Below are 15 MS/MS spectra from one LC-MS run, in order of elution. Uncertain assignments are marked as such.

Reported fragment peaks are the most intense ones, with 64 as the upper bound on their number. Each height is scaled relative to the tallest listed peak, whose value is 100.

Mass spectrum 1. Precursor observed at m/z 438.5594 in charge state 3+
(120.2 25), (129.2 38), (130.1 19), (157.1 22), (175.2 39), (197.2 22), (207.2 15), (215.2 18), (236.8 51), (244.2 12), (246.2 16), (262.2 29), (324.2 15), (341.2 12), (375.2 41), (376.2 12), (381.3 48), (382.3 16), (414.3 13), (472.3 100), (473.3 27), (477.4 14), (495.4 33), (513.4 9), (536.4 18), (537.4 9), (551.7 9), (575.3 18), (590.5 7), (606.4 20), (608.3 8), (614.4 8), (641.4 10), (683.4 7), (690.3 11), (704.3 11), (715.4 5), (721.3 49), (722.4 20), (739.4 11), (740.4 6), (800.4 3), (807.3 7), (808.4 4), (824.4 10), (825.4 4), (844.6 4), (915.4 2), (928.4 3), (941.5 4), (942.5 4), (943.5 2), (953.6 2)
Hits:
* EIRPQDCPISR	90%
Organism: Homo sapiens
Labelled peaks: [(157.1, "y1-H2O"), (175.2, "y1"), (215.2, "a2"), (236.8, "y4^2"), (244.2, "y2-H2O"), (262.2, "y2"), (375.2, "y3"), (376.2, "y3+i"), (381.3, "b3-H2O"), (382.3, "b3-H2O+i"), (472.3, "y4"), (473.3, "y4+i"), (536.4, "y9^2"), (575.3, "y5"), (606.4, "b5-H2O"), (690.3, "y6"), (721.3, "b6-H2O"), (722.4, "b6-H2O+i"), (739.4, "b6"), (740.4, "b6+i"), (800.4, "y7-H2O"), (824.4, "b7-H2O"), (915.4, "y8")]

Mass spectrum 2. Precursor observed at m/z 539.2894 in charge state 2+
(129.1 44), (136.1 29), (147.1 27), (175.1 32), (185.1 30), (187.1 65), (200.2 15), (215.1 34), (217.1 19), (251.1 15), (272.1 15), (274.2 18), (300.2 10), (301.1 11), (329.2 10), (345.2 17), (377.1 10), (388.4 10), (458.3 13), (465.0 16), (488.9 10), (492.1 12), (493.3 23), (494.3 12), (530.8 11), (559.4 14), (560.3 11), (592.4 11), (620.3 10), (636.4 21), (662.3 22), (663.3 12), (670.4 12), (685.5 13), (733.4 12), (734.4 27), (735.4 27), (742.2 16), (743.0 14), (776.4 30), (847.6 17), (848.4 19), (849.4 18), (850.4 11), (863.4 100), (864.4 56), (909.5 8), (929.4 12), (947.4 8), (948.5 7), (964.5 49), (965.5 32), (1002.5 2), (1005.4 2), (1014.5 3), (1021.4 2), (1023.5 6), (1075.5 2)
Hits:
* ITSNCTIGLR	90%
Organism: Homo sapiens
Labelled peaks: [(175.1, "y1"), (187.1, "a2"), (215.1, "b2"), (274.2, "a3"), (345.2, "y3"), (458.3, "y4"), (559.4, "y5"), (620.3, "b6"), (662.3, "y6"), (663.3, "y6+i"), (733.4, "b7"), (776.4, "y7"), (863.4, "y8"), (864.4, "y8+i"), (964.5, "y9"), (965.5, "y9+i")]

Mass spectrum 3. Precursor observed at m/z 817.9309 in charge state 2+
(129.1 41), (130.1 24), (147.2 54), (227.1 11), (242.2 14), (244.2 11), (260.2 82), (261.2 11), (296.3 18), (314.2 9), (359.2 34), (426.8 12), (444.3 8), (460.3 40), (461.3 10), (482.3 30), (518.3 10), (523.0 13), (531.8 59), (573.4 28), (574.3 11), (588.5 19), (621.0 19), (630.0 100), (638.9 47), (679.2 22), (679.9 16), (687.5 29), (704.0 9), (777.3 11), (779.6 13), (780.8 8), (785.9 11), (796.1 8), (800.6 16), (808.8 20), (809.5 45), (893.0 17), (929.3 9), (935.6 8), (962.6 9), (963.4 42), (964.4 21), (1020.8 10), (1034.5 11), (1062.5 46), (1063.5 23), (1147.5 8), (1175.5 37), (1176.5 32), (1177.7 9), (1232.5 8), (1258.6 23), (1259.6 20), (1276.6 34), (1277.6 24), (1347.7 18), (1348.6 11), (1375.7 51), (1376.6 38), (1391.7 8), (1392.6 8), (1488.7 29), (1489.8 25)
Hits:
* SRSQGCSEQVLTVLK	90%
Organism: Homo sapiens
Labelled peaks: [(129.1, "y1-H2O"), (147.2, "y1"), (227.1, "b2-NH3"), (242.2, "y2-H2O"), (244.2, "b2"), (260.2, "y2"), (314.2, "b3-NH3"), (359.2, "y3"), (460.3, "y4"), (461.3, "y4+i"), (482.3, "b9^2"), (531.8, "b10^2"), (573.4, "y5"), (574.3, "y5+i"), (638.9, "b12^2"), (687.5, "y13-H2O^2"), (800.6, "y7"), (808.8, "precursor-H2O^2"), (935.6, "a9"), (963.4, "b9"), (964.4, "b9+i"), (1062.5, "b10"), (1063.5, "b10+i"), (1147.5, "a11"), (1175.5, "b11"), (1258.6, "b12-H2O"), (1276.6, "b12"), (1277.6, "b12+i"), (1347.7, "a13"), (1375.7, "b13"), (1376.6, "b13+i"), (1391.7, "y13"), (1392.6, "y13+i"), (1488.7, "b14"), (1489.8, "b14+i")]

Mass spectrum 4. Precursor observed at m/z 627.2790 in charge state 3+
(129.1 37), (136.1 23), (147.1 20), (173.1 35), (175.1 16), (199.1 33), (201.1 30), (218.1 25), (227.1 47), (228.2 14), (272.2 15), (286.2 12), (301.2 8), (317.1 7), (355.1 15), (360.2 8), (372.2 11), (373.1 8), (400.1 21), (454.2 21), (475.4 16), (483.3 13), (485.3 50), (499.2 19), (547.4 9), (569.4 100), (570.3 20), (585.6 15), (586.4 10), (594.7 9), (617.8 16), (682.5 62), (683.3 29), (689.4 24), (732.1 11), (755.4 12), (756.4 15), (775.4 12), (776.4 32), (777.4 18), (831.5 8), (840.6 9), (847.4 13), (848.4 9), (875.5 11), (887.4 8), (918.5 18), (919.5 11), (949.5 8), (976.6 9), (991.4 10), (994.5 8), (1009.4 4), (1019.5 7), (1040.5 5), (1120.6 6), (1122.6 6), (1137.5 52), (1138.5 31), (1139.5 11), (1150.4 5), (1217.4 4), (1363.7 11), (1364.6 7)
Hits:
* EACNVPEPEEKFNMDK	90%
Organism: Homo sapiens
Labelled peaks: [(129.1, "y1-H2O"), (147.1, "y1"), (173.1, "a2"), (201.1, "b2"), (286.2, "b3-H2O"), (400.1, "b4-H2O"), (485.3, "b9^2"), (499.2, "b5-H2O"), (569.4, "y9^2"), (682.5, "y11^2"), (732.1, "y12^2"), (831.5, "y14-H2O^2"), (840.6, "y14^2"), (1040.5, "y8"), (1120.6, "y9-NH3"), (1137.5, "y9"), (1138.5, "y9+i"), (1363.7, "y11"), (1364.6, "y11+i")]

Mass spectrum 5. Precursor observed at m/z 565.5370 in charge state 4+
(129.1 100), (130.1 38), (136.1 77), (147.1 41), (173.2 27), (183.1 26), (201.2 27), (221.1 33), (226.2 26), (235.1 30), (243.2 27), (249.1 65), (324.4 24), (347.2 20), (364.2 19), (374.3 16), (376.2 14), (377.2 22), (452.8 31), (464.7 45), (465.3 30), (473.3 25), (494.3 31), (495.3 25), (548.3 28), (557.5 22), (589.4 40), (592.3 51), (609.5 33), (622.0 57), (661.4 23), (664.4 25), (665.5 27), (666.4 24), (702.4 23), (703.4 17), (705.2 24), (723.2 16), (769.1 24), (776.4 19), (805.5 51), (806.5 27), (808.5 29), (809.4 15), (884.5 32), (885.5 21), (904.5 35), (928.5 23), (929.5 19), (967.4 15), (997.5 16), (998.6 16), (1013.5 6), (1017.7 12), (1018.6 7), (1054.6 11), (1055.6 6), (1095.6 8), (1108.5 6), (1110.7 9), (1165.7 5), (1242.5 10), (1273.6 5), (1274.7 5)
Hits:
* [-17.0265]-QHQNTMEDKFIVCLNKVTK	90%
Organism: Homo sapiens
Labelled peaks: [(129.1, "y1-H2O"), (147.1, "y1"), (221.1, "a2"), (249.1, "b2"), (347.2, "y3"), (377.2, "b3"), (452.8, "y8^2 or b11^3"), (548.3, "b9^2"), (589.4, "y5"), (592.3, "b5"), (622.0, "b10^2"), (702.4, "y6"), (705.2, "b6-H2O or b18^3"), (723.2, "b6"), (769.1, "y13^2"), (805.5, "y7"), (806.5, "y7+i"), (904.5, "y8"), (967.4, "b8"), (1017.7, "y9"), (1018.6, "y9+i"), (1242.5, "b10")]

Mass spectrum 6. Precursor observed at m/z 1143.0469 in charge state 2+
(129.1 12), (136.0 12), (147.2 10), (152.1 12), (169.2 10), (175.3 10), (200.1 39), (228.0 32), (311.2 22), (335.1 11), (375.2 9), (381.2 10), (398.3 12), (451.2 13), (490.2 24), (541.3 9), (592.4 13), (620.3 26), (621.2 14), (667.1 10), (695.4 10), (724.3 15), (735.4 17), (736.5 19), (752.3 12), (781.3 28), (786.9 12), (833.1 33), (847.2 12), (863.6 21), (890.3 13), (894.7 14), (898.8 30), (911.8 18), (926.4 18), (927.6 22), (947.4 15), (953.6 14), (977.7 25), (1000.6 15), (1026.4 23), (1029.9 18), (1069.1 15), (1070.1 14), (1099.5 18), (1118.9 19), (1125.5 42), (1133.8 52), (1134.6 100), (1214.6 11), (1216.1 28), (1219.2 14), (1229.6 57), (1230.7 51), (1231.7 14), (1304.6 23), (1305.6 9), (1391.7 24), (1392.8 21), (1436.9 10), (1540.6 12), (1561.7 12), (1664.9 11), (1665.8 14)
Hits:
* NLFDMCGISEAQLKDRETSK	90%
Organism: Homo sapiens
Labelled peaks: [(129.1, "y1-H2O"), (147.2, "y1"), (200.1, "a2"), (228.0, "b2"), (335.1, "y3"), (375.2, "b3"), (490.2, "b4"), (620.3, "y5"), (621.2, "b5"), (724.3, "b6"), (735.4, "y6"), (781.3, "b7"), (833.1, "y15^2"), (863.6, "y7"), (1026.4, "b18^2"), (1133.8, "precursor-H2O^2"), (1304.6, "y11"), (1305.6, "y11+i"), (1391.7, "y12"), (1392.8, "y12+i"), (1561.7, "y14"), (1664.9, "y15"), (1665.8, "b15")]

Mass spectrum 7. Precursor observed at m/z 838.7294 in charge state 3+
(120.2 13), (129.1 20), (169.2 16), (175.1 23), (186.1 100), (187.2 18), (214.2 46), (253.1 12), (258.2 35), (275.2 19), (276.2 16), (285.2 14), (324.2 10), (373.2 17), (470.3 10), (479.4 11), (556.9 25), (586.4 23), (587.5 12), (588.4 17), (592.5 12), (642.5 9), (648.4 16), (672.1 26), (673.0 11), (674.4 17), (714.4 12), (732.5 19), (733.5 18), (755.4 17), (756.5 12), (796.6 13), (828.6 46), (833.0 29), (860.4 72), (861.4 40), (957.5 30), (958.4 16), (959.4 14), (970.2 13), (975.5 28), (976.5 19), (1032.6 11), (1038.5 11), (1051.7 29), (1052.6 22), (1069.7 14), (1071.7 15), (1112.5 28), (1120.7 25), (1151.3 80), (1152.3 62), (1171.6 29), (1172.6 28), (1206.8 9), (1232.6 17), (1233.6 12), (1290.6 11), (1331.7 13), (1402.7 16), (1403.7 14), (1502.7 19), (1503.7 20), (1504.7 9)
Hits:
* NRDVEETLFQVAHDPDCGDVVR	90%
Organism: Homo sapiens
Labelled peaks: [(120.2, "immonium F"), (175.1, "y1"), (253.1, "b2-H2O"), (373.2, "y3"), (479.4, "b8^2"), (556.9, "y10^2"), (592.5, "y11^2"), (648.4, "y6"), (833.0, "precursor-H2O^3"), (860.4, "y8"), (861.4, "y8+i"), (957.5, "b8"), (975.5, "y9"), (976.5, "y9+i"), (1071.7, "b19^2"), (1112.5, "y10"), (1232.6, "b10"), (1233.6, "b10+i"), (1331.7, "b11"), (1402.7, "b12"), (1403.7, "b12+i")]

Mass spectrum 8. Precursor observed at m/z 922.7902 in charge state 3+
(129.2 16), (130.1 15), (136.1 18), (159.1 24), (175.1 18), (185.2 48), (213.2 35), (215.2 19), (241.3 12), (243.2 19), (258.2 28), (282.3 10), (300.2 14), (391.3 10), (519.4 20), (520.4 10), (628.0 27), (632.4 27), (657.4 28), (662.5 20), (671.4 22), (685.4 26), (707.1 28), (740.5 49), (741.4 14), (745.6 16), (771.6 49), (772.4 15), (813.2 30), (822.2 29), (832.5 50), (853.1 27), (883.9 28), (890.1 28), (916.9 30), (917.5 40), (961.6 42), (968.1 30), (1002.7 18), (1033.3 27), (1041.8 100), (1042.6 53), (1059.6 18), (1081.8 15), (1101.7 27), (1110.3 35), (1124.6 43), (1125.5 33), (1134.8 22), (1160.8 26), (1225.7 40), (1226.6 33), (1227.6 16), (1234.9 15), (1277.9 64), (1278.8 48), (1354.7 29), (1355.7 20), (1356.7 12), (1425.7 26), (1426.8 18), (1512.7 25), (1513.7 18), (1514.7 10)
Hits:
* VLSFTHPTSFHSAETYESLLQCLR	90%
Organism: Homo sapiens
Labelled peaks: [(136.1, "immonium Y"), (175.1, "y1"), (185.2, "a2"), (213.2, "b2"), (282.3, "b3-H2O"), (300.2, "b3"), (391.3, "y3"), (519.4, "y4"), (628.0, "b11^2"), (632.4, "y5"), (657.4, "a6"), (662.5, "b12-H2O^2 or y17^3"), (671.4, "b12^2"), (685.4, "b6"), (707.1, "b13^2"), (740.5, "y19^3"), (745.6, "y6"), (771.6, "b14^2"), (813.2, "b15-H2O^2"), (822.2, "b15^2"), (832.5, "y7"), (890.1, "y23^3 or y15-H2O^2"), (916.9, "precursor-H2O^3"), (961.6, "y8"), (968.1, "b17^2"), (1002.7, "b18-H2O^2"), (1041.8, "y18^2"), (1110.3, "y19^2"), (1124.6, "y9"), (1125.5, "y9+i"), (1160.8, "y20^2"), (1225.7, "y10"), (1226.6, "y10+i"), (1277.9, "y22^2"), (1354.7, "y11"), (1355.7, "y11+i"), (1425.7, "y12"), (1426.8, "y12+i"), (1512.7, "y13"), (1513.7, "y13+i")]

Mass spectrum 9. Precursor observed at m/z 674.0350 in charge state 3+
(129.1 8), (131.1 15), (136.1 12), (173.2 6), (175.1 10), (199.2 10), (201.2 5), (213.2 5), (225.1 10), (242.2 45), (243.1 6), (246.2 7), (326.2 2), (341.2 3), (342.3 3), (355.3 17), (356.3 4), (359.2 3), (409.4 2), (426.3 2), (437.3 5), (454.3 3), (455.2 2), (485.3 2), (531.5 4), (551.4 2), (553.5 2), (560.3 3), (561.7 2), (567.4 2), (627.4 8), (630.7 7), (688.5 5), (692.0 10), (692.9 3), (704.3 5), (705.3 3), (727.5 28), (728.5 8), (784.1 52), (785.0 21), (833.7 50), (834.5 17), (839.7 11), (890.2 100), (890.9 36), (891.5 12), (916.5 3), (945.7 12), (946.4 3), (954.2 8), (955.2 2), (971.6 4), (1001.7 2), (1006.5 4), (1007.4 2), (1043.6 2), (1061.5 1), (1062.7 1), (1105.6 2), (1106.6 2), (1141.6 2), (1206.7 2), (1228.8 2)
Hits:
* LQLVLAEMVATEREYVR	99%
Organism: Homo sapiens | Residues whose order the peaks leave open: M8-V16
Labelled peaks: [(136.1, "immonium Y"), (175.1, "y1"), (225.1, "b2-NH3"), (242.2, "b2"), (355.3, "b3"), (356.3, "b3+i"), (454.3, "b4"), (567.4, "b5"), (627.4, "y10^2"), (692.0, "y11^2"), (704.3, "y5-H2O"), (727.5, "y12^2"), (784.1, "y13^2"), (833.7, "y14^2"), (890.2, "y15^2"), (954.2, "y16^2"), (1006.5, "y8-NH3"), (1007.4, "y8-NH3+i"), (1105.6, "y9-NH3"), (1106.6, "y9-NH3+i")]

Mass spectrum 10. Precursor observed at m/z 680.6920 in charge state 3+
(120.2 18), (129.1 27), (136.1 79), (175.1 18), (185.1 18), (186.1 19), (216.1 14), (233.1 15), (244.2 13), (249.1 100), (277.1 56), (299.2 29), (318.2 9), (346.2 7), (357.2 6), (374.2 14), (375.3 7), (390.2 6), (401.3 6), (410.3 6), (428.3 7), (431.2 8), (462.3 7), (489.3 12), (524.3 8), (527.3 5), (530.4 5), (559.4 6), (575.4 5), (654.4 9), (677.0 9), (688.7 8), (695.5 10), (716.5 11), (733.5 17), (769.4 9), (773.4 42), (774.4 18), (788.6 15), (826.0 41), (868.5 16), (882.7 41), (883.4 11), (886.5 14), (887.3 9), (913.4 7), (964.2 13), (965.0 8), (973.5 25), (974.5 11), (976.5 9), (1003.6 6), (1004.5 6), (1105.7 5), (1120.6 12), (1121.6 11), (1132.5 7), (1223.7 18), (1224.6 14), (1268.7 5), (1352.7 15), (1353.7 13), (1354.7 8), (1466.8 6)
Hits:
* IYLGQLECFSLGNLDAKR	90%
Organism: Homo sapiens
Labelled peaks: [(120.2, "immonium F"), (136.1, "immonium Y"), (175.1, "y1"), (249.1, "a2"), (277.1, "b2"), (357.2, "y3-NH3"), (374.2, "y3"), (390.2, "b3"), (489.3, "y4"), (575.4, "b5"), (677.0, "y12^2"), (716.5, "y6"), (733.5, "y13^2"), (773.4, "y7"), (774.4, "y7+i"), (788.6, "y14-H2O^2"), (826.0, "y15^2"), (868.5, "y8-H2O"), (882.7, "y16^2"), (886.5, "y8"), (964.2, "y17^2"), (973.5, "y9"), (974.5, "y9+i"), (1120.6, "y10"), (1223.7, "y11"), (1224.6, "y11+i"), (1352.7, "y12"), (1353.7, "y12+i")]

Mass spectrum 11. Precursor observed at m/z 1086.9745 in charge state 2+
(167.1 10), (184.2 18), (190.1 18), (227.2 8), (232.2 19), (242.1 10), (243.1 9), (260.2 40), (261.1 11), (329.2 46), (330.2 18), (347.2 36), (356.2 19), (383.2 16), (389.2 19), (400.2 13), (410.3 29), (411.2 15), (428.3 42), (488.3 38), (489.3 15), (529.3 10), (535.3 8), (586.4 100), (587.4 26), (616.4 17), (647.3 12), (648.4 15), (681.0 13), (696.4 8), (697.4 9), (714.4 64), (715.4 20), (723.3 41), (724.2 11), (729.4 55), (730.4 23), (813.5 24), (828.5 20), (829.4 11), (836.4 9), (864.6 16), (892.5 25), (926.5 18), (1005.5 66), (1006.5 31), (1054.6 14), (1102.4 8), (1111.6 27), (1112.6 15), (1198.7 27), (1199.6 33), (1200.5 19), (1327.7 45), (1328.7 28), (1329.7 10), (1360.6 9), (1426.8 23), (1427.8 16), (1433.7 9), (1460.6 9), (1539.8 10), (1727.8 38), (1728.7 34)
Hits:
* QMSVPGIFNPHEIPEEMCD	90%
Organism: Homo sapiens
Labelled peaks: [(232.2, "a2"), (242.1, "b2-H2O"), (260.2, "b2"), (329.2, "b3-H2O"), (347.2, "b3"), (428.3, "b4-H2O"), (648.4, "y11-H2O^2"), (696.4, "b7-NH3"), (723.3, "y6"), (724.2, "y6+i"), (836.4, "y7"), (864.6, "y15^2"), (1054.6, "b10-NH3"), (1102.4, "y9"), (1199.6, "y10"), (1200.5, "y10+i"), (1433.7, "b13-NH3"), (1460.6, "y12"), (1727.8, "y15"), (1728.7, "y15+i")]

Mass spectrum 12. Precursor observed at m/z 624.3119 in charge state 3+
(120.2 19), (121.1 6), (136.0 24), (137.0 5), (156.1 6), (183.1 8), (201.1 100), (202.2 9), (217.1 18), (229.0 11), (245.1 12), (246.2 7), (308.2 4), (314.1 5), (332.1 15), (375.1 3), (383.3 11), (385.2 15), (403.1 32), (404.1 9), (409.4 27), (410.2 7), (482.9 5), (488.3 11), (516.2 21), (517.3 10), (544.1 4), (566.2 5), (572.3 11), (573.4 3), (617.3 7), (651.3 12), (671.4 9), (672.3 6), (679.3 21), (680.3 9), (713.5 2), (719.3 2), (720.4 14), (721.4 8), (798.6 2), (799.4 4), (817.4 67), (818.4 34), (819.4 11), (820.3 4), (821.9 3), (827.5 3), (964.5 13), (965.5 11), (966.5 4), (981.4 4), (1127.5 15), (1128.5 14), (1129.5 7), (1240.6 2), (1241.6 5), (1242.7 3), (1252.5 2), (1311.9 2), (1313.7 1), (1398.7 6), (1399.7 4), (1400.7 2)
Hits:
* DIPFSAIYFPCYAHVK	90%
Organism: Homo sapiens
Labelled peaks: [(120.2, "immonium F"), (136.0, "immonium Y"), (201.1, "a2"), (229.0, "b2"), (308.2, "b3-H2O"), (383.3, "y3"), (409.4, "y7^2"), (482.9, "y8^2"), (516.2, "y13^3"), (617.3, "y5"), (720.4, "y6"), (721.4, "y6+i"), (799.4, "y7-H2O"), (817.4, "y7"), (818.4, "y7+i"), (821.9, "y14^2"), (964.5, "y8"), (1127.5, "y9"), (1128.5, "y9+i"), (1240.6, "y10"), (1398.7, "y12"), (1399.7, "y12+i")]

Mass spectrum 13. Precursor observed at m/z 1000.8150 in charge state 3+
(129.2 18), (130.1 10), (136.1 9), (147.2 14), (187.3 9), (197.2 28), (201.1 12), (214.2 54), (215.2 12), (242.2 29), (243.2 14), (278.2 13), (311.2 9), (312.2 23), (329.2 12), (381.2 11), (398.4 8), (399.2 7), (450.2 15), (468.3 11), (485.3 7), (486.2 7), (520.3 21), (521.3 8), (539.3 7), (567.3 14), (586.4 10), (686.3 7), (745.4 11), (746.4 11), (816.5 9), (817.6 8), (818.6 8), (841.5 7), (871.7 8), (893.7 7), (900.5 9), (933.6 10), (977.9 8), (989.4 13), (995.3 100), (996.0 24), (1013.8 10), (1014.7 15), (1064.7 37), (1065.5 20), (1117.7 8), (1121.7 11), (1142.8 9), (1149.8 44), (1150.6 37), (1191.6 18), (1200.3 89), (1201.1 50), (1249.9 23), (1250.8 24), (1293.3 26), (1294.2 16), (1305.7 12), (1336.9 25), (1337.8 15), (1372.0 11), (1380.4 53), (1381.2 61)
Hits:
* QLSSSVTGLTNIEEENCQRYLDELMK	90%
Organism: Homo sapiens
Labelled peaks: [(136.1, "immonium Y"), (147.2, "y1"), (214.2, "a2"), (242.2, "b2"), (278.2, "y2"), (311.2, "b3-H2O"), (312.2, "b3-NH3"), (329.2, "b3"), (398.4, "b4-H2O"), (485.3, "b5-H2O"), (520.3, "y4"), (521.3, "y4+i"), (686.3, "b7-NH3"), (900.5, "y14^2"), (1013.8, "y16^2"), (1064.7, "y17^2"), (1149.8, "y19^2"), (1200.3, "y20^2"), (1249.9, "y21^2"), (1293.3, "y22^2"), (1305.7, "b23^2"), (1336.9, "y23^2"), (1380.4, "y24^2")]

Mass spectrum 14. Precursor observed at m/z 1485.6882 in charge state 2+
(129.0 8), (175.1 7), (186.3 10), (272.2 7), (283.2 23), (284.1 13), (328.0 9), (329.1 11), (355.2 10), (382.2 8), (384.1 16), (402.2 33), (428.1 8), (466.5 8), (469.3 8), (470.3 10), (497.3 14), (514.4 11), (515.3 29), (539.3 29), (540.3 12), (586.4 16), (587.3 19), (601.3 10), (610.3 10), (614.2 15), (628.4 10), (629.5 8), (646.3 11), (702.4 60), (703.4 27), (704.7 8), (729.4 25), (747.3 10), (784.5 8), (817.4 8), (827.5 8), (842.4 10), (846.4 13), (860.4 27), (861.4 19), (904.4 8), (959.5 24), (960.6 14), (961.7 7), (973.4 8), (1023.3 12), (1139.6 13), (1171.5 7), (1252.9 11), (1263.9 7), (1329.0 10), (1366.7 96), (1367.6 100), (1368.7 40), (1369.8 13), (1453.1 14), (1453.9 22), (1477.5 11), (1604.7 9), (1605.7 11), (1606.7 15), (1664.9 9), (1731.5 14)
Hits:
* SGDAAIVDMVP[+15.9949]GKPM[+15.9949]CVESFSDYPPLGR	80%
Labelled peaks: [(175.1, "y1"), (384.1, "b5-H2O"), (402.2, "b5"), (497.3, "b6-H2O"), (515.3, "b6"), (539.3, "y5"), (540.3, "y5+i"), (586.4, "a7"), (614.2, "b7"), (702.4, "y6"), (703.4, "y6+i"), (729.4, "b8"), (817.4, "y7"), (842.4, "b9-H2O"), (860.4, "b9"), (904.4, "y8"), (959.5, "b10"), (960.6, "b10+i"), (1366.7, "y12"), (1367.6, "y12+i"), (1604.7, "b16"), (1605.7, "b16+i")]

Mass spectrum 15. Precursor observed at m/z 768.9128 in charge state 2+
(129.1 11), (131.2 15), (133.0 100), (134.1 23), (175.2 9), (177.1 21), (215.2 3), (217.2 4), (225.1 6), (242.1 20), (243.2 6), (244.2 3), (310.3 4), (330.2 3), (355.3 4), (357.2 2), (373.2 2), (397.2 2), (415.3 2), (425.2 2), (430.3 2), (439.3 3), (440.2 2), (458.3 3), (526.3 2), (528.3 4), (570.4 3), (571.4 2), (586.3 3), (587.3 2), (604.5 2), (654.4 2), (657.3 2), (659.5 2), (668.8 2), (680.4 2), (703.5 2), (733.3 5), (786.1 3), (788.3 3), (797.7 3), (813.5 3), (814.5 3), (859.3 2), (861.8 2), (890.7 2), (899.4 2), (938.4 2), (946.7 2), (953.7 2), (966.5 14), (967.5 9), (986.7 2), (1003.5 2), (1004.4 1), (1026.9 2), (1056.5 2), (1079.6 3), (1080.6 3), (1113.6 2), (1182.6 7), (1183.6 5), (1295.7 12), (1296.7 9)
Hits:
* LQLCLPVLEMYSK	90%
Organism: Homo sapiens
Labelled peaks: [(129.1, "y1-H2O"), (217.2, "y2-NH3"), (225.1, "b2-NH3"), (242.1, "b2"), (355.3, "b3"), (397.2, "y3"), (458.3, "b4"), (528.3, "y4"), (657.3, "y5"), (703.5, "y12-H2O^2"), (966.5, "y8"), (967.5, "y8+i"), (1079.6, "y9"), (1182.6, "y10"), (1183.6, "y10+i"), (1295.7, "y11"), (1296.7, "y11+i")]

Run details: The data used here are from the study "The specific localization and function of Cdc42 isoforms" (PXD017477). Origin (species): Homo sapiens. The sample: strain: HEK; material: cell lysate; extract: GFP-Trap immunoprecipitation, on-bead trypsin/LysC digest; time: 2 days after transfection. Digestion: trypsin. MS2 spectra: HCD, acquired on Orbitrap Fusion. Fragment masses are of low resolution, good to about 0.5 m/z.